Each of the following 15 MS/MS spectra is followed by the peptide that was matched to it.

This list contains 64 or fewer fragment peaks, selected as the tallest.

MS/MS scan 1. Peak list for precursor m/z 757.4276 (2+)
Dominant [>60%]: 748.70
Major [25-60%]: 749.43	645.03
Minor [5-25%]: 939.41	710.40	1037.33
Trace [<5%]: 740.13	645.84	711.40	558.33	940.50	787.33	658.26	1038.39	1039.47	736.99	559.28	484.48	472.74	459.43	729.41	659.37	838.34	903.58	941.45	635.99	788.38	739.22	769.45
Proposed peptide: QPHLVTQPEPVLR
Posterior probability: 99%
Not ruled out: none in contention
Peak identities:
| m/z | ion |
|---|---|
| 710.40 | y6 |
| 939.41 | y8 +TQ |
| 645.03 | y11²⁺ +HLV |
| 558.33 | b5-NH3 |
| 658.26 | b6-H2O |
| 787.33 | b7-NH3 |
| 748.70 | prec-H2O²⁺ |
| 788.38 | b7-NH3 isotope |
| 940.50 | y8 isotope |

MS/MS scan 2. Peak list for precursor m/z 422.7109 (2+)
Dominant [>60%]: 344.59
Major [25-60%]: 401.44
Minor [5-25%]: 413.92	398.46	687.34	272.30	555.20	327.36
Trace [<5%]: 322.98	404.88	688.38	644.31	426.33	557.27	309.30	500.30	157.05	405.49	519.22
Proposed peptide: EASGVEPR
Posterior probability: 99%
Not ruled out: none in contention
Peak identities:
| m/z | ion |
|---|---|
| 272.30 | y2 +PR |
| 401.44 | y3 +E |
| 644.31 | y6 +SGV |
| 322.98 | y6²⁺ |
| 426.33 | b5-H2O |
| 555.20 | b6-H2O |
| 413.92 | prec-H2O²⁺ |

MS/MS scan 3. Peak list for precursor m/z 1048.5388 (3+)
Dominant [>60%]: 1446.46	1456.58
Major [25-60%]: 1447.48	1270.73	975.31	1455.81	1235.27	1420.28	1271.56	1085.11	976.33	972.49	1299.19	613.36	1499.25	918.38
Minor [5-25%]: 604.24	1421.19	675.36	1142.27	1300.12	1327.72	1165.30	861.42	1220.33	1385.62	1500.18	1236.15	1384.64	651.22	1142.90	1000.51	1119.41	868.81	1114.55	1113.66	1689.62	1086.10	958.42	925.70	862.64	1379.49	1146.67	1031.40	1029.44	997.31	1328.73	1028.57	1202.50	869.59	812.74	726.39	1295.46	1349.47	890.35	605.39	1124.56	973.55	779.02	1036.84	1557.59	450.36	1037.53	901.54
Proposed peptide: LISQVGAALENNKLDAVIC(mmts)VAGGWAGGNAASK
Posterior probability: 99%
Not ruled out: none in contention
Peak identities:
| m/z | ion |
|---|---|
| 604.24 | y7 |
| 675.36 | y8 +A |
| 861.42 | y9 +W |
| 918.38 | y10 +G |
| 975.31 | y11 +G |
| 1202.50 | y24²⁺ |
| 726.39 | b14²⁺ |
| 925.70 | b18²⁺ |
| 1000.51 | b19²⁺ +C(mmts) |
| 1085.11 | b21²⁺ +VA |
| 1113.66 | b22²⁺ +G |
| 1142.27 | b23²⁺ +G |
| 1235.27 | b24²⁺ +W |
| 1270.73 | b25²⁺ +A |
| 1299.19 | b26²⁺ +G |
| 1327.72 | b27²⁺ +G |
| 1384.64 | b28²⁺ +N |
| 1420.28 | b29²⁺ +A |
| 1455.81 | b30²⁺ +A |
| 1499.25 | b31²⁺ +S |
| 1029.44 | y12-NH3 |
| 868.81 | b17²⁺ or y27³⁺ |
| 958.42 | y11-NH3 or y20-H2O²⁺ |
| 605.39 | y7 isotope |
| 976.33 | y11 isotope |

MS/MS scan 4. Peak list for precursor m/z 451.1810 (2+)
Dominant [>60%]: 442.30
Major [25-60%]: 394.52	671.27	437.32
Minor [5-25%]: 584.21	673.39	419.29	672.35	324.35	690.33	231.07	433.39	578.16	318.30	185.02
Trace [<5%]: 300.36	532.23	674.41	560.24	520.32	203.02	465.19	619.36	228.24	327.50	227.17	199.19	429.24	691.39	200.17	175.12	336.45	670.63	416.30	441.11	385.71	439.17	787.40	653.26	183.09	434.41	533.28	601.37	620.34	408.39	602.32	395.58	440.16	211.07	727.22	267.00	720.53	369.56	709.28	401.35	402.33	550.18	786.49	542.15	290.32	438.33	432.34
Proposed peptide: DDSFIC(mmts)R
Posterior probability: 99%
Not ruled out: none in contention
Peak identities:
| m/z | ion |
|---|---|
| 175.12 | y1 +R |
| 324.35 | y2 +C(mmts) |
| 437.32 | y3 +I |
| 584.21 | y4 +F |
| 671.27 | y5 +S |
| 231.07 | b2 +DD |
| 318.30 | b3 +S |
| 465.19 | b4 +F |
| 578.16 | b5 +I |
| 419.29 | y3-H2O |
| 560.24 | b5-H2O |
| 203.02 | a2 |
| 442.30 | prec-H2O²⁺ |
| 438.33 | y3 isotope |
| 672.35 | y5 isotope |

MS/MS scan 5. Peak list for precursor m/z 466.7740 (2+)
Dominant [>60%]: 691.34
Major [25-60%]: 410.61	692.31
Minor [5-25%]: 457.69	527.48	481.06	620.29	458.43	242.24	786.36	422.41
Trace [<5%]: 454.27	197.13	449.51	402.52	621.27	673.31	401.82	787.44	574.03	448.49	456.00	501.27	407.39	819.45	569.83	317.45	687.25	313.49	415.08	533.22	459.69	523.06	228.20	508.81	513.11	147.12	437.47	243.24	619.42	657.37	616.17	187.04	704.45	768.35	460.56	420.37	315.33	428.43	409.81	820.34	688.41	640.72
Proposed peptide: IKASSEAVK
Posterior probability: 99%
Not ruled out: none in contention
Peak identities:
| m/z | ion |
|---|---|
| 620.29 | y6 |
| 691.34 | y7 +A |
| 819.45 | y8 +K |
| 410.61 | y8²⁺ |
| 242.24 | b2 +IK |
| 786.36 | b8 |
| 673.31 | y7-H2O |
| 457.69 | prec-H2O²⁺ |
| 621.27 | y6 isotope |
| 692.31 | y7 isotope |
| 787.44 | b8 isotope |
| 820.34 | y8 isotope |

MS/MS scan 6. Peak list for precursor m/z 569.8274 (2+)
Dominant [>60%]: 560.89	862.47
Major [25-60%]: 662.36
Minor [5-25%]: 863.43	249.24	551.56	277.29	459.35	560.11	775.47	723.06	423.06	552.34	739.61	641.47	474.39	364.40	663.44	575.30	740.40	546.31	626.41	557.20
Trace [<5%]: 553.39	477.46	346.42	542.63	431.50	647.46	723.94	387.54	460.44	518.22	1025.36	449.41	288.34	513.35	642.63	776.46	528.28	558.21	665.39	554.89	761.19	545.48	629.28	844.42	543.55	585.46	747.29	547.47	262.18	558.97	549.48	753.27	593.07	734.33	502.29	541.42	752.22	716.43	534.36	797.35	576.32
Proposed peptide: IYSISTSVLR
Posterior probability: 99%
Not ruled out: none in contention
Peak identities:
| m/z | ion |
|---|---|
| 474.39 | y4 |
| 575.30 | y5 +T |
| 662.36 | y6 +S |
| 775.47 | y7 +I |
| 862.47 | y8 +S |
| 277.29 | b2 +IY |
| 364.40 | b3 +S |
| 477.46 | b4 +I |
| 665.39 | b6 +ST |
| 423.06 | y8-H2O²⁺ |
| 459.35 | b4-H2O |
| 546.31 | b5-H2O |
| 647.46 | b6-H2O |
| 734.33 | b7-H2O |
| 249.24 | a2 |
| 449.41 | a4 |
| 560.89 | prec-H2O²⁺ |
| 460.44 | b4-H2O isotope |
| 547.47 | b5-H2O isotope |
| 576.32 | y5 isotope |
| 663.44 | y6 isotope |
| 776.46 | y7 isotope |
| 863.43 | y8 isotope |

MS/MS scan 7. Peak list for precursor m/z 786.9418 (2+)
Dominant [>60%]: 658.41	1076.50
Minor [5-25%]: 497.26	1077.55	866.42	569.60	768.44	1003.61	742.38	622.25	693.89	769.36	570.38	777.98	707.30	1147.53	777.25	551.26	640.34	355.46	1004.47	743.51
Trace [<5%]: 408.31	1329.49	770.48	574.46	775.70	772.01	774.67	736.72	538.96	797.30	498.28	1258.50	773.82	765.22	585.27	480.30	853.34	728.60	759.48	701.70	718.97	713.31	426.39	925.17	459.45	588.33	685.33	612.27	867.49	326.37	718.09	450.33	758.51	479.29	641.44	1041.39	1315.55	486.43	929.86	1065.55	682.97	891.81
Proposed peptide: DAAPAAPLPLNNIAPK
Posterior probability: 99%
Not ruled out: none in contention
Peak identities:
| m/z | ion |
|---|---|
| 866.42 | y8 |
| 1076.50 | y10 +PL |
| 1147.53 | y11 +A |
| 574.46 | y11²⁺ |
| 1315.55 | y13 +PA |
| 658.41 | y13²⁺ |
| 693.89 | y14²⁺ +A |
| 497.26 | b6 |
| 707.30 | b8 +PL |
| 1258.50 | b13 |
| 1329.49 | b14 +A |
| 479.29 | b6-H2O |
| 1003.61 | a11 |
| 498.28 | b6 isotope |
| 867.49 | y8 isotope |
| 1077.55 | y10 isotope |

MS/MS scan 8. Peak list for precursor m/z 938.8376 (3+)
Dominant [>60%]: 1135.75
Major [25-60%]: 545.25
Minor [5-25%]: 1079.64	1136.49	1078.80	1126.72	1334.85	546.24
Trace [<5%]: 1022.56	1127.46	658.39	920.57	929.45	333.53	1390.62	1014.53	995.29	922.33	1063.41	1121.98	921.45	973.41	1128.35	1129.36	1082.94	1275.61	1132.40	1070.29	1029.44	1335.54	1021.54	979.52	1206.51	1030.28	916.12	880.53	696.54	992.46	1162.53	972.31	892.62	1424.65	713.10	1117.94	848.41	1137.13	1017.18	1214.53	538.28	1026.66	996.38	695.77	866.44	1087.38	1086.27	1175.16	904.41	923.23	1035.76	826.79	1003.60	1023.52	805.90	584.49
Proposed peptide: AAEVGGHILSGAVIDPISLNELIPDWK
Posterior probability: 99%
Not ruled out: none in contention
Peak identities:
| m/z | ion |
|---|---|
| 545.25 | y4 |
| 658.39 | y5 +I |
| 1014.53 | y8 +NEL |
| 1127.46 | y9 +L |
| 1063.41 | b12 |
| 1275.61 | b14 +VI |
| 1390.62 | b15 +D |
| 1022.56 | b21²⁺ |
| 1078.80 | b22²⁺ +L |
| 1135.75 | b23²⁺ +I |
| 1334.85 | b26²⁺ +PDW |
| 1126.72 | b23-H2O²⁺ |
| 546.24 | y4 isotope |
| 1128.35 | y9 isotope |

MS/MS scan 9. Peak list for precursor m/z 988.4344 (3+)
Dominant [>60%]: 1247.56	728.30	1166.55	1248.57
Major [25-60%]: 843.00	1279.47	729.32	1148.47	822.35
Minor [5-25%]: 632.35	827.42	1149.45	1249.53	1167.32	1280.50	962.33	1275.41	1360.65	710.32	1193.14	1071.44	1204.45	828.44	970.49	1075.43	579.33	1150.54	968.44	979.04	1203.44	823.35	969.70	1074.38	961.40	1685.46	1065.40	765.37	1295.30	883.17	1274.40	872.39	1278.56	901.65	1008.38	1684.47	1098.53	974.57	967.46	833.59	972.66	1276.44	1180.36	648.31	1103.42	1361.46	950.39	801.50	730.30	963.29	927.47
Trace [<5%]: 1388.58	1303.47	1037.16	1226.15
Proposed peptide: KYNLLPEEYEPYEDDGWGWGDYPK
Posterior probability: 90%
Not ruled out: none in contention
Peak identities:
| m/z | ion |
|---|---|
| 579.33 | y5 |
| 765.37 | y6 +W |
| 822.35 | y7 +G |
| 1008.38 | y8 +W |
| 1065.40 | y9 +G |
| 1180.36 | y10 +D |
| 1295.30 | y11 +D |
| 648.31 | y11²⁺ |
| 1684.47 | y14 +PYE |
| 843.00 | y14²⁺ |
| 1166.55 | y19²⁺ |
| 632.35 | b5 |
| 1071.44 | b17²⁺ |
| 1193.14 | b19²⁺ +GW |
| 1360.65 | b22²⁺ +GDY |
| 970.49 | b8-NH3 |
| 1279.47 | b10 or y21²⁺ |
| 823.35 | y7 isotope |
| 1685.46 | y14 isotope |

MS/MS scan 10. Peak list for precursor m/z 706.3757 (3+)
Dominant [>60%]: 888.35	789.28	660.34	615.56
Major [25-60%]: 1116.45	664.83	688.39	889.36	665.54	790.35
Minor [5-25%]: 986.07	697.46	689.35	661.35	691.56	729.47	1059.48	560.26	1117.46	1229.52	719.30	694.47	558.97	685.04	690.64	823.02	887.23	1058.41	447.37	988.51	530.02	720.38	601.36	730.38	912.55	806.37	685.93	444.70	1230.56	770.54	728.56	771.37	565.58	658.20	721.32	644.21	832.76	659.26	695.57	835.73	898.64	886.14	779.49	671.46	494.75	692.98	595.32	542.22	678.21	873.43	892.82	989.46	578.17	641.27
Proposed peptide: IAYVLQGSGVAGIVEPESAEK
Posterior probability: 99%
Not ruled out: none in contention
Peak identities:
| m/z | ion |
|---|---|
| 660.34 | y6 |
| 789.28 | y7 +E |
| 888.35 | y8 +V |
| 444.70 | y8²⁺ |
| 1058.41 | y10 +GI |
| 779.49 | y16²⁺ |
| 835.73 | y17²⁺ +L |
| 560.26 | b5 |
| 688.39 | b6 +Q |
| 988.51 | b10 |
| 494.75 | b10²⁺ |
| 1059.48 | b11 +A |
| 1116.45 | b12 +G |
| 558.97 | b12²⁺ |
| 1229.52 | b13 +I |
| 615.56 | b13²⁺ |
| 664.83 | b14²⁺ +V |
| 729.47 | b15²⁺ +E |
| 886.14 | b18²⁺ +PES |
| 986.07 | b20²⁺ +AE |
| 542.22 | b5-H2O |
| 912.55 | b19-H2O²⁺ |
| 530.02 | y10²⁺ or b11²⁺ |
| 661.35 | y6 isotope |
| 790.35 | y7 isotope |
| 989.46 | b10 isotope |
| 1117.46 | b12 isotope |
| 1230.56 | b13 isotope |

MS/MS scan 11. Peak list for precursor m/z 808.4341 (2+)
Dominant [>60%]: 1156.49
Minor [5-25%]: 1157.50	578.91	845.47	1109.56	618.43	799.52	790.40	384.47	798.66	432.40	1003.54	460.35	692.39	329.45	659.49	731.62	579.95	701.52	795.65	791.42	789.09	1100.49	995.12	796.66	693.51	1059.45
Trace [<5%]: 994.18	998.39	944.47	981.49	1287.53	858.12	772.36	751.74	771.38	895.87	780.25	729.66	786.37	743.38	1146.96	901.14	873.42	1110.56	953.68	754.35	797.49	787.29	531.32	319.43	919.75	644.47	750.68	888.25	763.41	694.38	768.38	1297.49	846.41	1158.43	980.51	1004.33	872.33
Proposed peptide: LTNMPDVNISVISGR
Posterior probability: 90%
Not ruled out: none in contention
Peak identities:
| m/z | ion |
|---|---|
| 319.43 | y3 +SGR |
| 432.40 | y4 +I |
| 531.32 | y5 +V |
| 618.43 | y6 +S |
| 731.62 | y7 +I |
| 845.47 | y8 +N |
| 1156.49 | y11 +PDV |
| 578.91 | y11²⁺ |
| 329.45 | b3 +LTN |
| 460.35 | b4 +M |
| 771.38 | b7 +PDV |
| 980.51 | b9-H2O |
| 981.49 | b9-NH3 |
| 799.52 | prec-H2O²⁺ |
| 846.41 | y8 isotope |
| 1157.50 | y11 isotope |

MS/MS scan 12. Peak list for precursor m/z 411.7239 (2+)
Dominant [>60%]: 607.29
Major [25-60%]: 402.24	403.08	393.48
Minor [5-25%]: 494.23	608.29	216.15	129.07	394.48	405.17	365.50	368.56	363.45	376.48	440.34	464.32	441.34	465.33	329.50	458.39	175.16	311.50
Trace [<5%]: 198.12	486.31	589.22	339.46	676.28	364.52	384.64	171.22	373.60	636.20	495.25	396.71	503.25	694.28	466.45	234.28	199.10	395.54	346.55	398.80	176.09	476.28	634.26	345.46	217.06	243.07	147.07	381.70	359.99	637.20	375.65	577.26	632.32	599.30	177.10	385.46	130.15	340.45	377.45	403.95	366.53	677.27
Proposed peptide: SKLEMSK
Posterior probability: 99%
Not ruled out: none in contention
Peak identities:
| m/z | ion |
|---|---|
| 147.07 | y1 +K |
| 234.28 | y2 +S |
| 494.23 | y4 +EM |
| 607.29 | y5 +L |
| 368.56 | y6²⁺ +K |
| 216.15 | b2 +SK |
| 458.39 | b4 +LE |
| 676.28 | b6 +MS |
| 129.07 | y1-H2O |
| 476.28 | y4-H2O |
| 198.12 | b2-H2O |
| 440.34 | b4-H2O |
| 402.24 | prec-H2O²⁺ |
| 495.25 | y4 isotope |
| 608.29 | y5 isotope |
| 677.27 | b6 isotope |

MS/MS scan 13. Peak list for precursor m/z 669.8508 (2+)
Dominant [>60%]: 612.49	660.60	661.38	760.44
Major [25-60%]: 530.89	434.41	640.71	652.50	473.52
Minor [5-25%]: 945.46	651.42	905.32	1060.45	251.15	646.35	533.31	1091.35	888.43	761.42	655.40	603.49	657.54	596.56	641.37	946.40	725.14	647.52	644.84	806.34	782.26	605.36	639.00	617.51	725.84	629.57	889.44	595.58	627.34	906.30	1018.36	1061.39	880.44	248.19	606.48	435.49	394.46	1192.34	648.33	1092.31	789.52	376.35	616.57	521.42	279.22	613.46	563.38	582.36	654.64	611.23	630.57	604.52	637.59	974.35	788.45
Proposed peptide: DYDGKNLVSVTK
Posterior probability: 99%
Not ruled out: none in contention
Peak identities:
| m/z | ion |
|---|---|
| 248.19 | y2 +TK |
| 533.31 | y5 +VSV |
| 646.35 | y6 +L |
| 760.44 | y7 +N |
| 888.43 | y8 +K |
| 945.46 | y9 +G |
| 473.52 | y9²⁺ |
| 1060.45 | y10 +D |
| 530.89 | y10²⁺ |
| 612.49 | y11²⁺ +Y |
| 806.34 | b7 |
| 905.32 | b8 +V |
| 1091.35 | b10 +SV |
| 1192.34 | b11 +T |
| 974.35 | b9-H2O |
| 660.60 | prec-H2O²⁺ |
| 761.42 | y7 isotope |
| 889.44 | y8 isotope |
| 906.30 | b8 isotope |
| 946.40 | y9 isotope |
| 1061.39 | y10 isotope |
| 1092.31 | b10 isotope |

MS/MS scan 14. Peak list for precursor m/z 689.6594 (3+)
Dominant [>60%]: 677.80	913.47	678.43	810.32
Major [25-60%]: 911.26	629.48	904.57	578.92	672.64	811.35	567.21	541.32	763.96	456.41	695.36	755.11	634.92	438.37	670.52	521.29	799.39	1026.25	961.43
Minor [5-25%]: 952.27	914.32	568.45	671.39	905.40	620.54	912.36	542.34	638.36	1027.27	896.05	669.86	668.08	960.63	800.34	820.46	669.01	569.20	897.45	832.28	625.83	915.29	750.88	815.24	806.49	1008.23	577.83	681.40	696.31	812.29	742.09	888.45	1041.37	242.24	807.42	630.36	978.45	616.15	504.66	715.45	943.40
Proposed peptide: IKWLEENQDTDGAEYQK
Posterior probability: 99%
Not ruled out: none in contention
Peak identities:
| m/z | ion |
|---|---|
| 438.37 | y3 +YQK |
| 567.21 | y4 +E |
| 638.36 | y5 +A |
| 695.36 | y6 +G |
| 810.32 | y7 +D |
| 911.26 | y8 +T |
| 456.41 | y8²⁺ |
| 1026.25 | y9 +D |
| 577.83 | y10²⁺ +Q |
| 634.92 | y11²⁺ +N |
| 763.96 | y13²⁺ +EE |
| 820.46 | y14²⁺ +L |
| 242.24 | b2 +IK |
| 541.32 | b4 +WL |
| 670.52 | b5 +E |
| 799.39 | b6 +E |
| 1041.37 | b8 +NQ |
| 521.29 | b8²⁺ |
| 578.92 | b9²⁺ +D |
| 629.48 | b10²⁺ +T |
| 715.45 | b12²⁺ +DG |
| 750.88 | b13²⁺ +A |
| 815.24 | b14²⁺ +E |
| 677.80 | b11-H2O²⁺ |
| 806.49 | b14-H2O²⁺ |
| 913.47 | b7 or y15²⁺ |
| 542.34 | b4 isotope |
| 696.31 | y6 isotope |
| 800.34 | b6 isotope |
| 811.35 | y7 isotope |
| 912.36 | y8 isotope |
| 1027.27 | y9 isotope |

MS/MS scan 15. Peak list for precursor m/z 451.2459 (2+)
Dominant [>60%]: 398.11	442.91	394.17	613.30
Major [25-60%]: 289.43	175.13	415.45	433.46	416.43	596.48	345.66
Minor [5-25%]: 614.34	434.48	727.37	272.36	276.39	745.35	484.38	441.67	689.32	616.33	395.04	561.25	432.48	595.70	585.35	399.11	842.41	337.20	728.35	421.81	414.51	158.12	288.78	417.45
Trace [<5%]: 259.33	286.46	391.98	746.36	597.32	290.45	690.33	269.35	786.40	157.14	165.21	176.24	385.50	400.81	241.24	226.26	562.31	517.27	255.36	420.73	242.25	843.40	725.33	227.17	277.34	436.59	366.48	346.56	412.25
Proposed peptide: REVVENR
Posterior probability: 99%
Not ruled out: none in contention
Peak identities:
| m/z | ion |
|---|---|
| 175.13 | y1 +R |
| 517.27 | y4 +VEN |
| 616.33 | y5 +V |
| 745.35 | y6 +E |
| 484.38 | b4 |
| 613.30 | b5 +E |
| 727.37 | b6 +N |
| 157.14 | y1-H2O |
| 158.12 | y1-NH3 |
| 585.35 | a5 |
| 614.34 | b5 isotope |
| 746.36 | y6 isotope |

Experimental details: Species of origin: Bemisia tabaci. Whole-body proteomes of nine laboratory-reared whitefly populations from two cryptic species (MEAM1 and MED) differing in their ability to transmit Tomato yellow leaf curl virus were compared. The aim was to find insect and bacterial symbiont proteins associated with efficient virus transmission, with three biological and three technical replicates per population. Cleaved with trypsin. MS/MS acquired on LTQ Orbitrap Velos. Fragments were measured at unit resolution, so match them within 0.5 m/z.